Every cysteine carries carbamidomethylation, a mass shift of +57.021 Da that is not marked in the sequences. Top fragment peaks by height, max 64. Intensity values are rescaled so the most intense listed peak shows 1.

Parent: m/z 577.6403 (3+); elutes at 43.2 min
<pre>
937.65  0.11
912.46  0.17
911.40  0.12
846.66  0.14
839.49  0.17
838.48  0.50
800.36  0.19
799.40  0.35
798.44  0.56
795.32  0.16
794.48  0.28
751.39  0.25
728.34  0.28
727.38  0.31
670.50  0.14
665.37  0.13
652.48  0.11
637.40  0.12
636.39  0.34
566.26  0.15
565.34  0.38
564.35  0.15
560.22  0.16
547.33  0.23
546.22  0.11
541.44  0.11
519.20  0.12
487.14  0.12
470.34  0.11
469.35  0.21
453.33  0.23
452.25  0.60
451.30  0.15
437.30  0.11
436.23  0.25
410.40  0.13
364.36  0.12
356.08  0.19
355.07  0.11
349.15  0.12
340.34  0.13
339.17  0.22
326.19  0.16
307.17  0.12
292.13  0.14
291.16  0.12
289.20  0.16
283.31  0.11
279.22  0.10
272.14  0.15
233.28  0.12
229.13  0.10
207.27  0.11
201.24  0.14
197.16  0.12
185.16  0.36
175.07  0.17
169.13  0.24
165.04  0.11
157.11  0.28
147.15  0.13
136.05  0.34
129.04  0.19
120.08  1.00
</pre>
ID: QINLPVEVSDAIYNR, 0.99
Molecular formula: C76H123N21O25; Calculated monoisotopic mass: 1729.8999 Da; Precursor error: -0.5 ppm; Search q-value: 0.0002; From protein: Protein HflC (hflC, P57630); Neutral mass: 1729.899 Da
Peak annotations:
m/z 452.25: y3
m/z 838.48: y7
m/z 565.34: y4
m/z 136.05: immonium Y
m/z 636.39: y5
m/z 794.48: b7
m/z 157.11: y1-H2O
m/z 751.39: y6
m/z 453.33: y3 isotope
m/z 547.33: y4-H2O
m/z 339.17: b3-NH3
m/z 469.35: b4 or y8++
m/z 839.49: y7 isotope
m/z 175.07: y1
m/z 289.20: y2
m/z 795.32: b7 isotope
m/z 451.30: b4-H2O
m/z 272.14: y2-NH3
m/z 665.37: b6
m/z 637.40: y5 isotope
m/z 937.65: y8
m/z 283.31: y4++

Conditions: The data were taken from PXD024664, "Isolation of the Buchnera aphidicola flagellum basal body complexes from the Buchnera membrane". Sample from Buchnera aphidicola str. APS (Acyrthosiphon pisum). Buchnera cells isolated from pea aphids, lysed (lysozyme, EDTA, Triton, DNase), pH 10, 5000g spins, 30,000g pellet in TET buffer; SDS-PAGE bands excised; C18 nanoLC-MS/MS on Orbitrap Fusion, HCD; SEQUEST/Proteome Discoverer. Experimental condition: strain: APS (symbiont of Acyrthosiphon pisum); material: Buchnera cells isolated from pea aphids; host: Acyrthosiphon pisum line LSR1, 4th instar. Proteolysis was carried out with trypsin. MS instrument: Orbitrap Fusion. Fragment m/z values are accurate only to about 0.5.